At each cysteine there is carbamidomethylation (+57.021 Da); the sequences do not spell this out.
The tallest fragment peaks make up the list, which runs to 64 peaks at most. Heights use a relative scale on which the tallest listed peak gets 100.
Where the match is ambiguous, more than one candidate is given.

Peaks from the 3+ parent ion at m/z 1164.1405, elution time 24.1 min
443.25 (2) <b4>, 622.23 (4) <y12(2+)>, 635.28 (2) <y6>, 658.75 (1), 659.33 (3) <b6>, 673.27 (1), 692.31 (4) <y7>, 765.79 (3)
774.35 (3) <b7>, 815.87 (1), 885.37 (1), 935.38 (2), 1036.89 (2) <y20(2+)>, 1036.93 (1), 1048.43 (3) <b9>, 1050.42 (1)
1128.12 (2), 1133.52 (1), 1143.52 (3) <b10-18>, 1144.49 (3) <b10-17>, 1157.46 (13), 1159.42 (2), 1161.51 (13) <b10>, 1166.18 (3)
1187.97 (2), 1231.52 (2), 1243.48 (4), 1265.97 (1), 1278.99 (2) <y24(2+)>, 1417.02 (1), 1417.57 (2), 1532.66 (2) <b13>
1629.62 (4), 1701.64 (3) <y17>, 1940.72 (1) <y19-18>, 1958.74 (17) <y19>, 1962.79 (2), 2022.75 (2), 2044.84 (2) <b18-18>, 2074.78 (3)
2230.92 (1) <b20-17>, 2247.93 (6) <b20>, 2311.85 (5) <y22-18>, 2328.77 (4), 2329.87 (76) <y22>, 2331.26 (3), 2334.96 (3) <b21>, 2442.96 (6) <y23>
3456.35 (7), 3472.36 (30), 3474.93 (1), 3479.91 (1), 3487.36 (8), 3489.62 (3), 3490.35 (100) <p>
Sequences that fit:
1) SLLESEDCNLPCNPCATTNASGSCCGPCGSSK, probability 90%
Modifications: only the fixed ones | Calculated mass: 3489.3670 Da | Matched intensity: 71% | Cleavages seen: 13 of 31 | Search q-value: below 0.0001 | Observed mass: 3489.400 Da | Order taken from the database: S1-E4, S5-E6, P11-C12, P14-C15, A16-A20, G22-C25, P27-K32

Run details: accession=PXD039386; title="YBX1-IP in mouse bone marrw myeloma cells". The biological source of the sample is Mus musculus. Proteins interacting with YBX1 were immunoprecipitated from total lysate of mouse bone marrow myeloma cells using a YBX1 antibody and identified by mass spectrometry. Conditions of this sample: material: bone marrow myeloma cells; treatment: immunoprecipitation with anti-YBX1 antibody; extract: YBX1 immunoprecipitate, in-gel trypsin digest. Peptides were generated by digestion with trypsin. Instrument used: Q Exactive HF. Fragmentation used: CID.